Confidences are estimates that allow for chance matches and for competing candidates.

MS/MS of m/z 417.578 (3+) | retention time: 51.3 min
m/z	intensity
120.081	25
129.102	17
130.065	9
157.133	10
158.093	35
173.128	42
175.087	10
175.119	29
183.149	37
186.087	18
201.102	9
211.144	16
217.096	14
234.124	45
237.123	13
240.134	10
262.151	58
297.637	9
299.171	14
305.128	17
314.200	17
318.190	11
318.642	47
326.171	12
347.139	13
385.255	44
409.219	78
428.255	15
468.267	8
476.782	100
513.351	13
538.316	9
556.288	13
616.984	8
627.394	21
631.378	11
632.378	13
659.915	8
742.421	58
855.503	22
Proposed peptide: NALPIDNKPIR
How sure: high
Could also be: none in contention
Molecular formula: C55H95N17O16
Theoretical neutral mass: 1249.7143 Da
Cleavages seen: 8 of 10
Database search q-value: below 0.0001
Protein match: peptidylprolyl isomerase (CHLRE_03g189800v5, A8IRU6)
Species: Chlamydomonas reinhardtii
Measured neutral mass: 1249.712 Da
Residues the ladder does not order: N1-A2, P9-I10
Peak annotations: 476.78 (y8++); 742.42 (y6); 385.26 (y3); 183.15 (int LP-CO); 158.09 (a2); 175.12 (y1); 855.50 (y7); 627.39 (y5); 186.09 (b2); 314.20 (y5++); 211.14 (int LP); 428.26 (y7++); 299.17 (b3); 513.35 (y4); 326.17 (int PID); 318.19 (y8+++); 468.27 (y8-NH3++)

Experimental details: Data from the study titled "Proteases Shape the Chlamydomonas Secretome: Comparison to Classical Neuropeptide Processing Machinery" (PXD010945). Origin (species): Chlamydomonas reinhardtii. Experimental condition: material: soluble secretome of mating gametes; extract: SDS-PAGE gel slice, tryptic digest. The digesting enzyme was trypsin. Analysis was carried out on Orbitrap Fusion.